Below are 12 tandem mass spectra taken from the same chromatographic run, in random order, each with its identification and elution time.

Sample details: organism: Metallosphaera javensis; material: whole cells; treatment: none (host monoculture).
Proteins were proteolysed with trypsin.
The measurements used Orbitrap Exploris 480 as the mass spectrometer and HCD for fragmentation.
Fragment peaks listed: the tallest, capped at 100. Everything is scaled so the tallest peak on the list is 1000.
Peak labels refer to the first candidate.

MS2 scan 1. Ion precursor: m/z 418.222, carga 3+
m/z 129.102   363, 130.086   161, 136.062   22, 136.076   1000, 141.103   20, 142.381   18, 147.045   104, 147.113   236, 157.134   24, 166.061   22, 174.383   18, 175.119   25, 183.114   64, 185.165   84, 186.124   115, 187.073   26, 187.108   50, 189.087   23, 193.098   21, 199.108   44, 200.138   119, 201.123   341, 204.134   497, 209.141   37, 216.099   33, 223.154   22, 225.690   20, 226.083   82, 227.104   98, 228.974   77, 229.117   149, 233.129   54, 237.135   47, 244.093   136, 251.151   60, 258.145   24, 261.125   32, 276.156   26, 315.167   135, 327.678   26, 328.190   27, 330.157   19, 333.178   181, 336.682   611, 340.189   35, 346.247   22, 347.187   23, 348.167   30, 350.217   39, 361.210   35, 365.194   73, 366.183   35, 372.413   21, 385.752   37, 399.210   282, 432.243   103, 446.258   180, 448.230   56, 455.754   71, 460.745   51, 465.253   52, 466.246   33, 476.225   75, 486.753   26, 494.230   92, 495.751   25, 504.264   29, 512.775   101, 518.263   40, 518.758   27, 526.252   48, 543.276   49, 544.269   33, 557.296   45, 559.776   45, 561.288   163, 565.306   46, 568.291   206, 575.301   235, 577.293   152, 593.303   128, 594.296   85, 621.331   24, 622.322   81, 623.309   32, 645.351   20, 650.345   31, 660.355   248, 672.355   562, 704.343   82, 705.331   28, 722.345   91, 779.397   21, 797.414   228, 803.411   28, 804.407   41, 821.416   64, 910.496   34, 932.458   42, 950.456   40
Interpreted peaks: y1 = 147.113, y2 = 204.134, y3 = 333.178, y4 = 432.243, y5 = 561.288, y6 = 660.355, y7 = 797.414, y7^2 = 399.210, y8 = 910.496, y8^2 = 455.754, y9^2 = 512.775, y10^2 = 577.293, b2 = 229.117, b5 = 593.303, b7 = 821.416, b8^2 = 460.745, y1-18 = 129.102, y1-17 = 130.086, y2-18 = 186.124, y2-17 = 187.108, y5-18 = 543.276, y7-18 = 779.397, y9-17^2 = 504.264, y10-18^2 = 568.291, b7-18 = 803.411, a2 = 201.123, a3 = 315.167, a5 = 565.306, int HV-28 = 209.141, int EN-28 = 216.099, int LH-28 = 223.154, int EN-18 = 226.083, int HV = 237.135, int EN = 244.093, int LH = 251.151, int LHV = 350.217, int NLH = 365.194
Sequences that fit:
1) VENLHVEVEGK, near certain
Recorded at 25.5 min

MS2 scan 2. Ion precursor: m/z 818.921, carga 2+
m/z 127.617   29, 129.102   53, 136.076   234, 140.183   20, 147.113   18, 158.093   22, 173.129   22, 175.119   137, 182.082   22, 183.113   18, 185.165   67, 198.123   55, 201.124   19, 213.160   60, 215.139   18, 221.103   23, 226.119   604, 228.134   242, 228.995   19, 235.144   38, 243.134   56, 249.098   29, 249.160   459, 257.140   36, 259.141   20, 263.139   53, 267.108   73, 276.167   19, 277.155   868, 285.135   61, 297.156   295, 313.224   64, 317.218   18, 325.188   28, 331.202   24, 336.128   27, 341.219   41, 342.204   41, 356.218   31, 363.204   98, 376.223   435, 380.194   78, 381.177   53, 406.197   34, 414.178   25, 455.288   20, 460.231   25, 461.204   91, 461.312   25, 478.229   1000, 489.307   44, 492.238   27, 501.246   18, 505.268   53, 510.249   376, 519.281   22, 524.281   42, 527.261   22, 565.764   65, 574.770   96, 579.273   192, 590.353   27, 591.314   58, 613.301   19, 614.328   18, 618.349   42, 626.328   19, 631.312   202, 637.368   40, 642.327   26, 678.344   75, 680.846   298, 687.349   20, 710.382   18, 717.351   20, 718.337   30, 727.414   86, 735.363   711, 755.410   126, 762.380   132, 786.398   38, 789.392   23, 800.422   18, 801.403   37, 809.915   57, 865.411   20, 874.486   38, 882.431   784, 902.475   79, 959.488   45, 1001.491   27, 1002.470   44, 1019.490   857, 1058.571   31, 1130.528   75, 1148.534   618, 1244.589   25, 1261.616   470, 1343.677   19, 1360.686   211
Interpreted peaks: y1 = 175.119, y2 = 276.167, y4 = 492.238, y5 = 579.273, y6 = 678.344, y7 = 735.363, y8 = 882.431, y9 = 1019.490, y9^2 = 510.249, y10 = 1148.534, y10^2 = 574.770, y11 = 1261.616, y11^2 = 631.312, y12 = 1360.686, y12^2 = 680.846, y13^2 = 762.380, b2 = 277.155, b3 = 376.223, b4 = 489.307, b5 = 618.349, b6 = 755.410, b7 = 902.475, b9 = 1058.571, y1-17 = 158.093, y7-18 = 717.351, y7-17 = 718.337, y8-17 = 865.411, y9-17 = 1002.470, y9-18^2 = 501.246, y10-18 = 1130.528, y10-18^2 = 565.764, y11-17 = 1244.589, b2-18 = 259.141, a2 = 249.160, a4 = 461.312, a5 = 590.353, a6 = 727.414, a7 = 874.486, precursor-18^2 = 809.915, int VL-28 = 185.165, int VL = 213.160, int LE-28 = 215.139, int YV-28 = 235.144, int LE = 243.134, int EH-18 = 249.098, int HF-28 = 257.140, int YV = 263.139, int EH = 267.108, int HF = 285.135, int VLE = 342.204, int LEH = 380.194, int EHF = 414.178, int YVLE = 505.268, int LEHF = 527.261, Y immonium = 136.076
Sequences that fit:
1) LYVLEHFGVSESTR, near certain
Recorded at 47.0 min

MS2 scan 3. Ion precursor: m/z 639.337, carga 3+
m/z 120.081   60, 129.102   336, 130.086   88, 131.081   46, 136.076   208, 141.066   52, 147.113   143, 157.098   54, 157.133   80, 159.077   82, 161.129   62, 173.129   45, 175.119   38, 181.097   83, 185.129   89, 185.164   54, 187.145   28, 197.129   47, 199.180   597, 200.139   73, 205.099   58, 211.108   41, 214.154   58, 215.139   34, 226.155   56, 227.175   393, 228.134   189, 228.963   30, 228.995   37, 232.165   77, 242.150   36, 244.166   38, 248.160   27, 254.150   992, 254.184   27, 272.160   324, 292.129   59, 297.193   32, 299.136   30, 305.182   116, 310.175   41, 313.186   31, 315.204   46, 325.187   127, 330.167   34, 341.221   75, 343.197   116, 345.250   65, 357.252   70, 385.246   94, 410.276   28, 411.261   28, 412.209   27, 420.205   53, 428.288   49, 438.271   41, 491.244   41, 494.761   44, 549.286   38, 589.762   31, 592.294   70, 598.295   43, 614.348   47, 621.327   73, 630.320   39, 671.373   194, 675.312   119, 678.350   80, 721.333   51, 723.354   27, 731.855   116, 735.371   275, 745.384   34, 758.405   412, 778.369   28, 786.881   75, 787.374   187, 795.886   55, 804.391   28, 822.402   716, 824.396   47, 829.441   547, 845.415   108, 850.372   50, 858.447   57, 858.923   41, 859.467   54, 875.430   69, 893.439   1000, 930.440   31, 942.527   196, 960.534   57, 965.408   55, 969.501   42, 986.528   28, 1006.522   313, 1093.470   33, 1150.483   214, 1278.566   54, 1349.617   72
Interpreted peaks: y1 = 147.113, y2 = 248.160, y3 = 305.182, y4 = 420.205, y5 = 491.244, y6 = 592.294, y7 = 721.333, y8 = 850.372, y9 = 965.408, y10 = 1093.470, y11 = 1150.483, y12 = 1278.566, y13 = 1349.617, y13^2 = 675.312, y14^2 = 731.855, y15^2 = 795.886, y16^2 = 845.415, b2 = 227.175, y1-18 = 129.102, y1-17 = 130.086, y15-18^2 = 786.881, y15-17^2 = 787.374, y17-17^2 = 893.439, a2 = 199.180, int QIA = 313.186
Sequences that fit:
1) LLVQIAKGQDEETADGTK, near certain
Recorded at 32.6 min

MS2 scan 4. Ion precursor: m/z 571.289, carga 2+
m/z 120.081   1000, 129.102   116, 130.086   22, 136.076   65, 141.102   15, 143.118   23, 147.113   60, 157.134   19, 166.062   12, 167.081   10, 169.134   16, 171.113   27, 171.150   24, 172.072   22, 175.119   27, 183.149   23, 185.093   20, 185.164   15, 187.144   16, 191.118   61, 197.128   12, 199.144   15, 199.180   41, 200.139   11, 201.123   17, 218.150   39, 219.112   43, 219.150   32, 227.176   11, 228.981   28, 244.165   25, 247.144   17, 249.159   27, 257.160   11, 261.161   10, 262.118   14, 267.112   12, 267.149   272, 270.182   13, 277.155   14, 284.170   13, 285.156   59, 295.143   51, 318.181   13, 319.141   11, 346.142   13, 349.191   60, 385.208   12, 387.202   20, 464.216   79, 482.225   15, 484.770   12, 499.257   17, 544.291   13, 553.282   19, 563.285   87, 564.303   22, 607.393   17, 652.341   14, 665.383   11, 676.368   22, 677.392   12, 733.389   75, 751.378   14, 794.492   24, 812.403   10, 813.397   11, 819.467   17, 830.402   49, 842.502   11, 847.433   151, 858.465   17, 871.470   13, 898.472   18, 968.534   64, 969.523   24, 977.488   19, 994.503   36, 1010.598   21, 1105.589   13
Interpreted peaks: y1 = 147.113, y2 = 218.150, y3 = 349.191, y4 = 464.216, y5 = 563.285, y6 = 676.368, y7 = 733.389, y8 = 847.433, y9 = 994.503, b2 = 295.143, y1-18 = 129.102, y1-17 = 130.086, y2-18 = 200.139, y2-17 = 201.123, y8-17 = 830.402, a2 = 267.149, int GL-28 = 143.118, int GL = 171.113, int NG = 172.072, int FN = 262.118, int GLV = 270.182, int NGL = 285.156, int FNG = 319.141, int VDM = 346.142, int GLVD = 385.208, F immonium = 120.081
Sequences that fit:
1) FFNGLVDMAK, near certain
Recorded at 57.2 min

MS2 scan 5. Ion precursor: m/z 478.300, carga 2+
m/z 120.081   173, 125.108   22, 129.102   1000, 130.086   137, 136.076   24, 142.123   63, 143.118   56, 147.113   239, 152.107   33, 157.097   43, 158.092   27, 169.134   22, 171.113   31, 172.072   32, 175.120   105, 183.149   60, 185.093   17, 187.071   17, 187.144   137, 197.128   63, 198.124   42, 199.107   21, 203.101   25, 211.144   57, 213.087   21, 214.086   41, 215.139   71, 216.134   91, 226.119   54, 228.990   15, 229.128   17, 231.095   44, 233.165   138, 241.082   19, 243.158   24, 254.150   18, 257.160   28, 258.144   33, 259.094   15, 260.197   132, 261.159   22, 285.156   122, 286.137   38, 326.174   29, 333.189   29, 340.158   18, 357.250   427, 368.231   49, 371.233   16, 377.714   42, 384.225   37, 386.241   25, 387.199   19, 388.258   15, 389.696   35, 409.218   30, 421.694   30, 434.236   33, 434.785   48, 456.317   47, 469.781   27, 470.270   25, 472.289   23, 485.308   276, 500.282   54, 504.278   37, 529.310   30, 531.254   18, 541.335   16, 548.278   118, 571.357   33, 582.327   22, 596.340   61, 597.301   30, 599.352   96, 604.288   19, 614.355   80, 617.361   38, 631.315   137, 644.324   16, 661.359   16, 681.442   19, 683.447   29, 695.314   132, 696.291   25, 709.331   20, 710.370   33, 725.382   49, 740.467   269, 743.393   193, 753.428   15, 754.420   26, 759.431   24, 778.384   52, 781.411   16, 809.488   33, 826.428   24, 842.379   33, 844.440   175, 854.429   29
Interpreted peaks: y1 = 147.113, y2 = 260.197, y3 = 357.250, y4 = 456.317, y6 = 683.447, y7 = 740.467, y8^2 = 434.785, b2 = 216.134, b4 = 387.199, b5 = 500.282, b6 = 599.352, b8 = 809.488, y1-18 = 129.102, y1-17 = 130.086, b2-18 = 198.124, b2-17 = 199.107, b6-17 = 582.327, a5 = 472.289, a6 = 571.357, int GNI = 285.156, int GNIV = 384.225
Sequences that fit:
1) SKGNIVPLK, near certain
Recorded at 22.3 min

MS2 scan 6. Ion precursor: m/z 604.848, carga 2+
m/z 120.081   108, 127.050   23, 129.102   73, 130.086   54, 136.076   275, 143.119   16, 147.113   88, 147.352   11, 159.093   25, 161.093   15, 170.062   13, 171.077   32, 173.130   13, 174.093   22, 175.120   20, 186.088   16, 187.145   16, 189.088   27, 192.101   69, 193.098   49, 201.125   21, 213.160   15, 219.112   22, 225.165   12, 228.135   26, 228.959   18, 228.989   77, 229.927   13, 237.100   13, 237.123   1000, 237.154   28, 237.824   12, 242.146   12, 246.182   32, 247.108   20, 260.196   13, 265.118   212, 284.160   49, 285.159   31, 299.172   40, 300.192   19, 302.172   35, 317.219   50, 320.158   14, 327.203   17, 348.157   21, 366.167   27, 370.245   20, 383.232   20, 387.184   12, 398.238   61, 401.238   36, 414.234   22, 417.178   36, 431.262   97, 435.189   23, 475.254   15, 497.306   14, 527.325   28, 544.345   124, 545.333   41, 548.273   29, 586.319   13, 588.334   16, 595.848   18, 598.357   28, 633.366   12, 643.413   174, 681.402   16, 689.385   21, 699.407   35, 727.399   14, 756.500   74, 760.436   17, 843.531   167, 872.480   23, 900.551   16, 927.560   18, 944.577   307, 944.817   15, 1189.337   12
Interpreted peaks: y1 = 147.113, y2 = 246.182, y3 = 317.219, y4 = 431.262, y5 = 544.345, y6 = 643.413, y7 = 756.500, y8 = 843.531, y9 = 944.577, b2 = 265.118, b3 = 366.167, y1-18 = 129.102, y1-17 = 130.086, y3-17 = 300.192, y4-17 = 414.234, y5-17 = 527.325, y9-17 = 927.560, b2-18 = 247.108, b3-18 = 348.157, b4-18 = 435.189, b5-18 = 548.273, a2 = 237.123, precursor-18^2 = 595.848, int TS-28 = 161.093, int TS-18 = 171.077, int SI-28 = 173.130, int NA = 186.088, int TS = 189.088, int SI = 201.125, int IV = 213.160, int LN = 228.135, int TSI-18 = 284.160, int NAV = 285.159, int LNA = 299.172, int TSI = 302.172, int VLN = 327.203, int VLNA = 398.238, int TSIV = 401.238, Y immonium = 136.076
Sequences that fit:
1) TYTSIVLNAVK, near certain
Recorded at 49.8 min

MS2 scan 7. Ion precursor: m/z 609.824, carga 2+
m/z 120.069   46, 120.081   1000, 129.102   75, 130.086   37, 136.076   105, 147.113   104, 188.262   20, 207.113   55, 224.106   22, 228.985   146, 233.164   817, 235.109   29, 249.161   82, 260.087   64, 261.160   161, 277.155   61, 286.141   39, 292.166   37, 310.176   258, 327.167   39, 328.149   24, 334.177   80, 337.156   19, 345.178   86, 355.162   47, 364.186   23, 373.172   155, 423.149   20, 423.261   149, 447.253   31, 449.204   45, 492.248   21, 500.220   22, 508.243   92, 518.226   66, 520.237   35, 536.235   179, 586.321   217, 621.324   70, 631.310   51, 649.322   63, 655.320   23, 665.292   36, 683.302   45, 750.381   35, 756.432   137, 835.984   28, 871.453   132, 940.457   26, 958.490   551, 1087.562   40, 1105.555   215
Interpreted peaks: y1 = 147.113, y2 = 310.176, y3 = 423.261, y4 = 586.321, y6 = 756.432, y7 = 871.453, y8 = 958.490, y9 = 1105.555, b2 = 261.160, b5 = 520.237, y1-18 = 129.102, y1-17 = 130.086, y2-18 = 292.166, a2 = 233.164, a5 = 492.248, int FS-28 = 207.113, int FS = 235.109, int IY-28 = 249.161, int SDG = 260.087, int IY = 277.155, int DGI = 286.141, int GIY = 334.177, int SDGI = 373.172, int DGIY = 449.204, F immonium = 120.081, Y immonium = 136.076
Sequences that fit:
1) IFSDGIYIYK, near certain
Recorded at 54.1 min

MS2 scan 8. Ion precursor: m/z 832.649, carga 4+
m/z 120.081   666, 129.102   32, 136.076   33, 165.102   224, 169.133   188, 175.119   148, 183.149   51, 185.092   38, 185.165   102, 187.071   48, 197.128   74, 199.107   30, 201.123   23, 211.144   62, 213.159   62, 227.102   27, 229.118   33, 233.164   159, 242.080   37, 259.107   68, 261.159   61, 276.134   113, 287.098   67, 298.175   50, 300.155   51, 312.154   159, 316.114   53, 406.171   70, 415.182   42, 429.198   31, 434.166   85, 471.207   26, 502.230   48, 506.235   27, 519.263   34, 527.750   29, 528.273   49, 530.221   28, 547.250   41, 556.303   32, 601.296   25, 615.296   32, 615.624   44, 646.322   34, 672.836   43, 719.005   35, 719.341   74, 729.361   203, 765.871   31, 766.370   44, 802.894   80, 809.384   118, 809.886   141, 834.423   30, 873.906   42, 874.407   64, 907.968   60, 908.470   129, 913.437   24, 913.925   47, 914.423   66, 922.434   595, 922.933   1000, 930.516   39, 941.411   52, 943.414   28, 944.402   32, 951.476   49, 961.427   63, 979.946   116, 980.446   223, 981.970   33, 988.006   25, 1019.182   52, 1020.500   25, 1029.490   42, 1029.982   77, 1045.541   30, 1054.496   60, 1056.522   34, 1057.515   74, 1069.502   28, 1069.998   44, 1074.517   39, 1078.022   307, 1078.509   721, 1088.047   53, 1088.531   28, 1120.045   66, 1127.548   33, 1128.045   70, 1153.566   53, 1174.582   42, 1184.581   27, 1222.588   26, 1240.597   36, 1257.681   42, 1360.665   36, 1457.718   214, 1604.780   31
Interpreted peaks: y1 = 175.119, y4 = 556.303, y5^3 = 229.118, y8 = 1057.515, y10^2 = 672.836, y12^2 = 765.871, y13^2 = 809.384, y14^2 = 873.906, y15^2 = 922.434, y15^3 = 615.296, y16^2 = 979.946, y17^2 = 1029.490, y18^2 = 1078.022, y18^3 = 719.005, y19^2 = 1127.548, b3 = 287.098, b4 = 434.166, b5 = 547.250, b6 = 646.322, b9 = 961.427, b10 = 1074.517, y15-18^2 = 913.437, y15-17^2 = 913.925, y18-17^2 = 1069.502, b5-17 = 530.221, b9-18 = 943.414, b9-17 = 944.402, a3 = 259.107, a4 = 406.171, int GEI = 300.155, int PVD = 312.154, int EGE = 316.114, int VEGE = 415.182, int EGEI = 429.198, int PFQE = 502.230, F immonium = 120.081, y18^3+i = 719.341, y12^2+i = 766.370, y13^2+i = 809.886, y14^2+i = 874.407, y15-17^2+i = 914.423, y15^2+i = 922.933, y16^2+i = 980.446, y18-17^2+i = 1069.998, y19^2+i = 1128.045
Sequences that fit:
1) GDNFIVEGEIVPVDPESGEMRPFQELMHR, near certain
Recorded at 71.7 min

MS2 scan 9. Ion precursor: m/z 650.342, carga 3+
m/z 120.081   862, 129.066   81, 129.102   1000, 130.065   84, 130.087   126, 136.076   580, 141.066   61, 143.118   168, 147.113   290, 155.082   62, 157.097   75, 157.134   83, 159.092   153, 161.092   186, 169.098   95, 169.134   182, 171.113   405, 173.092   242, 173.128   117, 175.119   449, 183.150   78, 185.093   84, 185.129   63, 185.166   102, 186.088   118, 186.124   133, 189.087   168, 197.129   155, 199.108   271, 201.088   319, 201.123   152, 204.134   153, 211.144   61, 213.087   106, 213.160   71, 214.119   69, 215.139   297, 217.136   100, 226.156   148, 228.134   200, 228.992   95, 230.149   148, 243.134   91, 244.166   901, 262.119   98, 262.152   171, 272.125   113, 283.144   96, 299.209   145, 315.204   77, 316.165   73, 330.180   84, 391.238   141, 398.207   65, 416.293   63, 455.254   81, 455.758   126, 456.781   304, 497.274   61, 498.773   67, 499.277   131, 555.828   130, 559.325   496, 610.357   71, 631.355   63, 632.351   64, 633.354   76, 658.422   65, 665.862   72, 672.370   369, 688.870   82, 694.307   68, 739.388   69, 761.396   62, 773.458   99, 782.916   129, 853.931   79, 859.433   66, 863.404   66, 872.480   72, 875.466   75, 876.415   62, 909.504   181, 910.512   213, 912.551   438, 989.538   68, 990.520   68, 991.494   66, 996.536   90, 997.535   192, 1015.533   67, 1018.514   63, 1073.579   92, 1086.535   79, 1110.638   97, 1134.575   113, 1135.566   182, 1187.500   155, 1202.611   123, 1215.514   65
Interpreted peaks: y1 = 175.119, y3 = 416.293, y5 = 658.422, y6 = 773.458, y8 = 1073.579, y9 = 1202.611, y10^2 = 665.862, y11^2 = 739.388, y12^2 = 782.916, b2 = 201.088, b3 = 272.125, b8-17 = 859.433, a2 = 173.092, F immonium = 120.081, W immonium = 159.092
Sequences that fit:
1) AEALSFKENWDEILKR, near certain
Recorded at 52.6 min

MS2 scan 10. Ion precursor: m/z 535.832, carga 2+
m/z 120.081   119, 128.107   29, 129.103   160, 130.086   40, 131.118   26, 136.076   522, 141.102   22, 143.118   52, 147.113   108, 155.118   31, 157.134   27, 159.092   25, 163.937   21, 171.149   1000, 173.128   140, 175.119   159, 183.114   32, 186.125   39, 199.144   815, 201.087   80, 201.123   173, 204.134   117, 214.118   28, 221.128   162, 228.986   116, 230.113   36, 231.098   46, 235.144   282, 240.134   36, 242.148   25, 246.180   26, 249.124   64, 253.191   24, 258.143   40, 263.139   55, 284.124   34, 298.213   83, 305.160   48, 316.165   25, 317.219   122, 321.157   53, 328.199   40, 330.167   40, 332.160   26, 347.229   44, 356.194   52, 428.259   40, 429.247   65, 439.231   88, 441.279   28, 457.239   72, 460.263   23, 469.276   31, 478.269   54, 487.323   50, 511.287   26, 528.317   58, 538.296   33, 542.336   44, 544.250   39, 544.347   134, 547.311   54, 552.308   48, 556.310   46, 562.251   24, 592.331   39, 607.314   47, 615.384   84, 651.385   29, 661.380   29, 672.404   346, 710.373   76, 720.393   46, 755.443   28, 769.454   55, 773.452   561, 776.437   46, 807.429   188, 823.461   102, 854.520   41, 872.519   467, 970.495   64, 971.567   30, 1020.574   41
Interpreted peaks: y1 = 147.113, y2 = 204.134, y3 = 317.219, y5 = 487.323, y6 = 544.347, y7 = 615.384, y8 = 672.404, y9 = 773.452, y10 = 872.519, b2 = 199.144, b3 = 298.213, y1-18 = 129.103, y1-17 = 130.086, y2-18 = 186.125, y9-18 = 755.443, a2 = 171.149, int VT-28 = 173.128, int VT-18 = 183.114, int VT = 201.123, int TGA = 230.113, int VTG-18 = 240.134, int VTG = 258.143
Sequences that fit:
1) VVVTGAGGLLGK, near certain
Likely also present: VYSLEMTVK, 2+, precursor 535.28. Ions: y2 = 246.180, b2 = 263.139, y3 = 347.229, y4 = 478.269, y5 = 607.314, y6 = 720.393, y7 = 807.429, y8 = 970.495
Recorded at 41.1 min

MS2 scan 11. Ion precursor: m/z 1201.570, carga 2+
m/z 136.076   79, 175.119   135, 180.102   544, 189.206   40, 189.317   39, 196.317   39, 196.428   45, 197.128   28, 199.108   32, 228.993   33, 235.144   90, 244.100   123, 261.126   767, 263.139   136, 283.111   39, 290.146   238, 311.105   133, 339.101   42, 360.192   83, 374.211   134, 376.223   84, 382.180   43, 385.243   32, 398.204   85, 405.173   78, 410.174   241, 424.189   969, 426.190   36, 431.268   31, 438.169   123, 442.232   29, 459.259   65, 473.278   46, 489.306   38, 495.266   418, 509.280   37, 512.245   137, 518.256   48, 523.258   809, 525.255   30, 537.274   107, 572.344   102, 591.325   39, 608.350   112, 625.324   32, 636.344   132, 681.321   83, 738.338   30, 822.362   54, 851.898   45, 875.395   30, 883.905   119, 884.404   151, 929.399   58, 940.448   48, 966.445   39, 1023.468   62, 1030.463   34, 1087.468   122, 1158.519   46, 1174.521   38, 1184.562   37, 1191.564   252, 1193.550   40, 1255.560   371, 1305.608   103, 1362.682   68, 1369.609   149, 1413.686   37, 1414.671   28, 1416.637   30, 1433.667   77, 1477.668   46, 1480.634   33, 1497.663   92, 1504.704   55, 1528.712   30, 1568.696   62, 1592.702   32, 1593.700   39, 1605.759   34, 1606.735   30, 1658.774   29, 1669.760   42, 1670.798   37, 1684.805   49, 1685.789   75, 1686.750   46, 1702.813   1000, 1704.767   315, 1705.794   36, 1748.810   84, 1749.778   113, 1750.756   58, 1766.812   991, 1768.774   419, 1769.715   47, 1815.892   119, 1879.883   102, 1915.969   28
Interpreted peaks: y1 = 175.119, y2 = 290.146, y3 = 405.173, y4 = 518.256, y5 = 681.321, y7 = 929.399, y9 = 1087.468, y10 = 1158.519, y11 = 1255.560, y12 = 1369.609, y13 = 1497.663, y14 = 1568.696, y15 = 1669.760, y16 = 1766.812, y16^2 = 883.905, y17 = 1879.883, y17^2 = 940.448, b2 = 261.126, b3 = 424.189, b4 = 523.258, b5 = 636.344, y9-64 = 1023.468, y11-64 = 1191.564, y12-64 = 1305.608, y13-64 = 1433.667, y13-17 = 1480.634, y14-64 = 1504.704, y15-64 = 1605.759, y16-64 = 1702.813, y16-17 = 1749.778, y16-17^2 = 875.395, y17-64 = 1815.892, b2-64 = 197.128, b3-64 = 360.192, b4-64 = 459.259, b5-64 = 572.344, a4 = 495.266, a5 = 608.350, int PT = 199.108, int YV-28 = 235.144, int YV = 263.139, int M[Oxidation]Y-28 = 283.111, int M[Oxidation]Y = 311.105, int YVI = 376.223, int PTAQ = 398.204, int M[Oxidation]YV = 410.174, int YVIP = 473.278, int PTAQN = 512.245, Y immonium = 136.076, y16^2+i = 884.404
Sequences that fit:
1) LM[Oxidation]YVIPTAQNPAGTTM[Oxidation]YLDDR, near certain
Recorded at 59.7 min

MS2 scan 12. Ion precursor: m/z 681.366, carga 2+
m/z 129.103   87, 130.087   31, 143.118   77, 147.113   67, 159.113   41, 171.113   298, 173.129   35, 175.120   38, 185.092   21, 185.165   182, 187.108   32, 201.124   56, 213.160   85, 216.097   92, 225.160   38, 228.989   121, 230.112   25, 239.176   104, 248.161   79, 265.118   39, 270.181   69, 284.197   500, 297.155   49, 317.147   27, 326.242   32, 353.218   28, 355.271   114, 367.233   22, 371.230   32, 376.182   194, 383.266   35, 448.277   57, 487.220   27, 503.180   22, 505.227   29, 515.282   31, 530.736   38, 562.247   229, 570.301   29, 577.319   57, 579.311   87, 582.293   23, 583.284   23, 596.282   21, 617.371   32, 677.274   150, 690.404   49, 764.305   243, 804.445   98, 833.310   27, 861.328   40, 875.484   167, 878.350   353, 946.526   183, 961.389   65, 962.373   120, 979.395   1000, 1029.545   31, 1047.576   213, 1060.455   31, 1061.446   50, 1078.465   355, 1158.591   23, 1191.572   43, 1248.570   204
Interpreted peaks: y1 = 147.113, y2 = 248.161, y4 = 448.277, y5 = 577.319, y6 = 690.404, y7 = 804.445, y8 = 875.484, y9 = 946.526, y10 = 1047.576, b2 = 187.108, y1-18 = 129.103, y1-17 = 130.087, y10-18^2 = 515.282, y11-17 = 1158.591, y11-18^2 = 579.311, b3-18 = 297.155, a2 = 159.113
Sequences that fit:
1) VSQTAANIETVTK, near certain
Likely also present: LGLVTNSDGEGGDK, 2+, precursor 681.33. Ions: b2 = 171.113, b3 = 284.197, y4 = 376.182, b4 = 383.266, y5 = 505.227, y6 = 562.247, y7 = 677.274, y8 = 764.305, y9 = 878.350, y10 = 979.395, y11 = 1078.465, y13 = 1248.570
Recorded at 29.0 min